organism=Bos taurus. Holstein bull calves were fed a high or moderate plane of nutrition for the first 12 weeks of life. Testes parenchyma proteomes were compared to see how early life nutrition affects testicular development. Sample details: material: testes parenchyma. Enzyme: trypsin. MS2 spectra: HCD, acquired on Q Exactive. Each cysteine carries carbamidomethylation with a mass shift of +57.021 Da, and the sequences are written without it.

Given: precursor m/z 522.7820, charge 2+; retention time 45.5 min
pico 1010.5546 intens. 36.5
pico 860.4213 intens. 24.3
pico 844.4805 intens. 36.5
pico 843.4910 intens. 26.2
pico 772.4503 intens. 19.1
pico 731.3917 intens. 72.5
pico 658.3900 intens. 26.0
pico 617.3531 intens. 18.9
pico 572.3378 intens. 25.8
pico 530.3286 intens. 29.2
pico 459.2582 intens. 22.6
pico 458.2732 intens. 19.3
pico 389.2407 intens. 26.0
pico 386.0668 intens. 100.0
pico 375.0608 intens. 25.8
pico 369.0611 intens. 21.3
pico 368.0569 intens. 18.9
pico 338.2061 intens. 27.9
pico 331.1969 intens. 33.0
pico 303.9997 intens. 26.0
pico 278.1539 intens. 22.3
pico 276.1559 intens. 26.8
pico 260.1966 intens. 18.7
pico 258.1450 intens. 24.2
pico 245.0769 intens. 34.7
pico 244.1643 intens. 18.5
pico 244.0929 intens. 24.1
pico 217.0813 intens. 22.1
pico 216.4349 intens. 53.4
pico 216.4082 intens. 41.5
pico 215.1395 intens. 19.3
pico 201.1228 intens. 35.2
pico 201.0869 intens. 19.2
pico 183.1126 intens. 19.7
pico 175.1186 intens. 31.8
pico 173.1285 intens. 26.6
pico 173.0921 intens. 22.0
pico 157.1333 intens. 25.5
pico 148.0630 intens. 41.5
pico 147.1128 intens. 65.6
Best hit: EAINEVLEK, probability 99%
PTMs: none
Elemental formula: C45H77N11O17
Bonds covered: 6 of 8
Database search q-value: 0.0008
Organism: Bos taurus
Order not shown by the fragments: E1-A2, E5-V6
Peak identities: 147.1128 -> y_1 +K, 276.1559 -> y_2 +E, 389.2407 -> y_3 +L, 617.3531 -> y_5 +EV, 731.3917 -> y_6 +N, 844.4805 -> y_7 +I, 201.0869 -> b_2 +EA, 258.1450 -> y_2-H2O, 173.0921 -> a_2
Likely co-fragmented peptide: VTASLLGAPSK, 2+, precursor 522.31. Ions: 201.1228 -> b_2, 331.1969 -> y_3, 459.2582 -> y_5, 572.3378 -> y_6, 843.4910 -> y_9